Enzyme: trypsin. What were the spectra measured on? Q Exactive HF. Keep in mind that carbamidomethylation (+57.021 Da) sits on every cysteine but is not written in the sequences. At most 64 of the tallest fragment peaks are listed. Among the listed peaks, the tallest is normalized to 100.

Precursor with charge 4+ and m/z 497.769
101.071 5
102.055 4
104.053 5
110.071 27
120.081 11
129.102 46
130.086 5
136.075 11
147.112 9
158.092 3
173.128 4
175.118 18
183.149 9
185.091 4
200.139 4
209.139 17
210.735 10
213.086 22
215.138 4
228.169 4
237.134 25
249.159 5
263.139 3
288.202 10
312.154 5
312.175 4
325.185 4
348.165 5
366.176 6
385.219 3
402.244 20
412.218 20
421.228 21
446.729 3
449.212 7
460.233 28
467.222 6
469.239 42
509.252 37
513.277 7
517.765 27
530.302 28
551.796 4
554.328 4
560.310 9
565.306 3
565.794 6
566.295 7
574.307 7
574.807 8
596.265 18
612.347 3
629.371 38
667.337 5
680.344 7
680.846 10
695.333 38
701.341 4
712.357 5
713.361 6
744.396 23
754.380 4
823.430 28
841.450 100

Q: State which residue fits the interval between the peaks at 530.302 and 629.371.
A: The step is 99.069; valine (V) has residue mass 99.068 and matches it.

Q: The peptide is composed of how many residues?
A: 17 amino acid residues.

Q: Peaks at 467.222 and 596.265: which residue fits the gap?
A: Observed 129.043, residue mass 129.043, matched to glutamate (E).

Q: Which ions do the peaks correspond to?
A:
* 175.118 = y1
* 288.202 = y2
* 402.244 = y3
* 530.302 = y4
* 629.371 = y5
* 744.396 = y6
* 841.450 = y7
* 421.228 = y7++
* 237.134 = b2
* 366.176 = b3
* 467.222 = b4
* 596.265 = b5
* 695.333 = b6
* 823.430 = b7
* 412.218 = b7++
* 469.239 = b8++
* 517.765 = b9++
* 574.307 = b10++
* 680.344 = b12++
* 158.092 = y1-NH3
* 385.219 = y3-NH3
* 513.277 = y4-NH3
* 612.347 = y5-NH3
* 574.807 = y10-NH3++
* 449.212 = b4-H2O
* 460.233 = b8-H2O++
* 509.252 = b9-NH3++
* 565.306 = b10-H2O++
* 565.794 = b10-NH3++
* 209.139 = a2
* 667.337 = a6
* 185.091 = PD-CO internal
* 213.086 = PD internal
* 228.169 = VK internal
* 312.154 = PDV internal
* 325.185 = NPL internal
* 101.071 = imm. Q
* 102.055 = imm. E
* 110.071 = imm. H
* 566.295 = b10-NH3++ isotope
* 680.846 = b12++ isotope

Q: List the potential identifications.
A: HVETEVKNPLPDVQNIR (99%)

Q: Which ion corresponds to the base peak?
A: m/z 841.450 is labelled y7, which refers to the last 7 residues (PDVQNIR), charge 1+.

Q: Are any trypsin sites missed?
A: No cut occurred after K7, so the count is 1.

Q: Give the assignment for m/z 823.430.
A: The ion at m/z 823.430 is b7, corresponding to the first 7 residues (HVETEVK), charge 1+.

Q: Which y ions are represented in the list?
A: y1, y2, y3, y4, y5, y6 and y7.